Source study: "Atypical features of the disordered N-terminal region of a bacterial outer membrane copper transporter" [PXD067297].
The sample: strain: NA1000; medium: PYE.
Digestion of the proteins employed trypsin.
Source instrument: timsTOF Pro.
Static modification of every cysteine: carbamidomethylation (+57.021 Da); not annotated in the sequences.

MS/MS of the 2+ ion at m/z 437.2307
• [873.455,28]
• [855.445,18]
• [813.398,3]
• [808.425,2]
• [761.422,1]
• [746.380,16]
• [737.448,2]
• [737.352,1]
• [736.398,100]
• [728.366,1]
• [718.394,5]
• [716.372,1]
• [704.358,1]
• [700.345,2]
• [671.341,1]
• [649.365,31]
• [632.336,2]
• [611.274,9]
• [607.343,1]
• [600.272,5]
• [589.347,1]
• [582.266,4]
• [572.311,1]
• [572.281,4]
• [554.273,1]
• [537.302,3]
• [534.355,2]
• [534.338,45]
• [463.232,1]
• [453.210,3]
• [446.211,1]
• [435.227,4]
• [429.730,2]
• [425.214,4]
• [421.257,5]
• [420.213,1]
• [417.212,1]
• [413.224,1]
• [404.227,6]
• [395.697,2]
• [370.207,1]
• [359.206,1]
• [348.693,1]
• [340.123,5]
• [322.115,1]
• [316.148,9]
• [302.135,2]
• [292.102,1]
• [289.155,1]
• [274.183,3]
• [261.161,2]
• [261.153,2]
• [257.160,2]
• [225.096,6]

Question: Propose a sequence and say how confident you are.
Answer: HSDLFVR (confident)

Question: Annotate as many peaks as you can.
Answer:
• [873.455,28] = parent
• [855.445,18] = ?
• [813.398,3] = ?
• [808.425,2] = ?
• [761.422,1] = ?
• [746.380,16] = ?
• [737.448,2] = ?
• [737.352,1] = ?
• [736.398,100] = y6
• [728.366,1] = ?
• [718.394,5] = y6-H2O
• [716.372,1] = ?
• [704.358,1] = ?
• [700.345,2] = ?
• [671.341,1] = ?
• [649.365,31] = y5
• [632.336,2] = y5-NH3
• [611.274,9] = ?
• [607.343,1] = ?
• [600.272,5] = b5
• [589.347,1] = ?
• [582.266,4] = b5-H2O
• [572.311,1] = ?
• [572.281,4] = a5
• [554.273,1] = ?
• [537.302,3] = ?
• [534.355,2] = ?
• [534.338,45] = y4
• [463.232,1] = ?
• [453.210,3] = b4
• [446.211,1] = ?
• [435.227,4] = ?
• [429.730,2] = ?
• [425.214,4] = a4
• [421.257,5] = y3
• [420.213,1] = ?
• [417.212,1] = ?
• [413.224,1] = ?
• [404.227,6] = y3-NH3
• [395.697,2] = ?
• [370.207,1] = ?
• [359.206,1] = ?
• [348.693,1] = ?
• [340.123,5] = b3
• [322.115,1] = b3-H2O
• [316.148,9] = internal SDL
• [302.135,2] = ?
• [292.102,1] = ?
• [289.155,1] = ?
• [274.183,3] = y2
• [261.161,2] = internal LF
• [261.153,2] = ?
• [257.160,2] = y2-NH3
• [225.096,6] = b2

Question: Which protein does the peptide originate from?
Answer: Acetylornithine aminotransferase 1 (argD1, Q9AAL3), residues 316 to 322.

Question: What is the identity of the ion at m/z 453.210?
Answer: The annotation at m/z 453.210 is b4, which stands for the first 4 residues (HSDL), charge 1+.